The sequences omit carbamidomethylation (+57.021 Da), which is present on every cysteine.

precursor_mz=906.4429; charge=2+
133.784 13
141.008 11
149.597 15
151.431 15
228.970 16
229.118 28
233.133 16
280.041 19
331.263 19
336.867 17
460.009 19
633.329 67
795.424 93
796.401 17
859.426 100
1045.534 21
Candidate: DLFDYLSVPEPEM(ox)LK, 90%
Elemental formula: C83H126N16O27S | Monoisotopic mass: 1810.8699 Da | Mass error: +0.7 ppm | Share of listed intensity explained: 63% | Bonds covered: 4 of 14 | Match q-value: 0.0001 | From protein: Uncharacterized protein LOC113501748 (LOC113501748, A0A7E5WF29) | Protein positions: 115-129 | Neutral mass: 1810.871 Da | Stretches of unproven order: D1-L2, F3-L6, S7-V8, P9-E10, P11-K15
Interpreted peaks:
229.118 → b2
633.329 → y5
795.424 → y7-CH4SO
859.426 → y7
1045.534 → y9

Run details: Species listed for the study: Spodoptera frugiperda and Trichoplusia ni. The sample: strain: High Five; material: cells; extract: tryptic peptides, high pH reversed-phase prefractionated; method: MaxQuant Andromeda peak list, HCD FTMS. Digestion: trypsin. Fragments with a clear isotope pattern were recalculated as singly charged ions.